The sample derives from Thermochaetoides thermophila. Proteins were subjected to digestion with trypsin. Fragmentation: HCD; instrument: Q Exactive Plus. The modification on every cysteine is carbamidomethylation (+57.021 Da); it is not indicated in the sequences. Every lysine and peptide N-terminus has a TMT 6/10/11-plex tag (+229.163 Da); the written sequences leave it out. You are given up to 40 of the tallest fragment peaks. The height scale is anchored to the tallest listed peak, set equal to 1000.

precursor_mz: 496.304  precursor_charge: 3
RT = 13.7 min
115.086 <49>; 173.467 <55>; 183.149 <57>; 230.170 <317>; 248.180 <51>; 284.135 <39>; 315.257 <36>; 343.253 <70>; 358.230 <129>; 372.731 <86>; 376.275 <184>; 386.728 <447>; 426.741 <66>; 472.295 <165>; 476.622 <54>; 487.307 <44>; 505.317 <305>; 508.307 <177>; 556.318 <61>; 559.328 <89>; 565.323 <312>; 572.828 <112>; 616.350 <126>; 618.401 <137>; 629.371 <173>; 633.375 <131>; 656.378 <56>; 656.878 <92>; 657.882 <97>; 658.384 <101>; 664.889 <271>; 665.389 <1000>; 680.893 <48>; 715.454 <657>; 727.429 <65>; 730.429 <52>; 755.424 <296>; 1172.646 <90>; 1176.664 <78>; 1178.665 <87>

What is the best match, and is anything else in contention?
LESGRPLEK (high)

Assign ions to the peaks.
715.454 (y4); 386.728 (b5++); 230.170 (cleaved tag); 505.317 (y2); 755.424 (b5-NH3); 376.275 (y1); 508.307 (y7++); 472.295 (b2); 618.401 (y3); 358.230 (y4++); 616.350 (b4); 572.828 (y8++); 559.328 (b3); 343.253 (b1); 426.741 (b6-NH3++); 556.318 (b8++); 487.307 (y2-H2O); 315.257 (a1)

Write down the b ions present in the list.
b1, b2, b3, b4, b5 and b8.

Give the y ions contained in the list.
y1, y2, y3, y4, y7 and y8.

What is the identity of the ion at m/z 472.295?
m/z 472.295 represents b2, namely the first 2 residues (LE), charge 1+.

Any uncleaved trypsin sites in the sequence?
None were missed.